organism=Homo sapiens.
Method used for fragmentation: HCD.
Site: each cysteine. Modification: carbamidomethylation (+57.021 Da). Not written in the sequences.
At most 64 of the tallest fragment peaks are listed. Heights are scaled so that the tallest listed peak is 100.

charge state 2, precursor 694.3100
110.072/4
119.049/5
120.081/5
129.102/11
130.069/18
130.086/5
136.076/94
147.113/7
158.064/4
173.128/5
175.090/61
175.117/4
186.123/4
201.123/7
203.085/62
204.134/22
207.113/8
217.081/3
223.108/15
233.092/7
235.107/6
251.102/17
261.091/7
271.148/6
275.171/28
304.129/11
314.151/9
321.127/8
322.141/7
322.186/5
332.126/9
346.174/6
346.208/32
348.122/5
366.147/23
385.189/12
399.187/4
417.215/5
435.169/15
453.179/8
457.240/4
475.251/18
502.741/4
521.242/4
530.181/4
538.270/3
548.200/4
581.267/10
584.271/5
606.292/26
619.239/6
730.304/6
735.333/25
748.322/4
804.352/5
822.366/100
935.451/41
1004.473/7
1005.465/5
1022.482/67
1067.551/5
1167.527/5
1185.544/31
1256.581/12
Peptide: MAYSLSEMEAAGK
Certainty: high, 90%
Modified residues: none
Formula: C58H94N14O21S2
Calculated monoisotopic mass: 1386.6159 Da
Precursor error: -7.6 ppm
Share of listed intensity explained: 86%
From protein: DnaJ homolog subfamily B member 2 (DNAJB2, P25686)
Residues: 259-271
Residues whose order the peaks leave open: none
Assigned peaks:
- 147.113: y1+
- 204.134: y2+
- 275.171: y3+
- 346.208: y4+
- 475.251: y5+
- 606.292: y6+
- 735.333: y7+
- 822.366: y8+
- 935.451: y9+
- 1022.482: y10+
- 1185.544: y11+
- 1256.581: y12+
- 203.085: b2+
- 366.147: b3+
- 453.179: b4+
- 129.102: y1-H2O+
- 130.086: y1-NH3+
- 186.123: y2-H2O+
- 457.240: y5-H2O+
- 804.352: y8-H2O+
- 1004.473: y10-H2O+
- 1005.465: y10-NH3+
- 502.741: y10-H2O++
- 1167.527: y11-H2O+
- 584.271: y11-H2O++
- 435.169: b4-H2O+
- 175.090: a2+
- 173.128: SL-CO internal
- 201.123: SL internal
- 207.113: AY-CO internal
- 217.081: SE internal
- 223.108: YS-CO internal
- 233.092: YS-H2O internal
- 235.107: AY internal
- 251.102: YS internal
- 261.091: EM internal
- 304.129: AYS-H2O internal
- 322.141: AYS internal
- 332.126: MEA internal
- 348.122: SEM internal
- 136.076: imm Y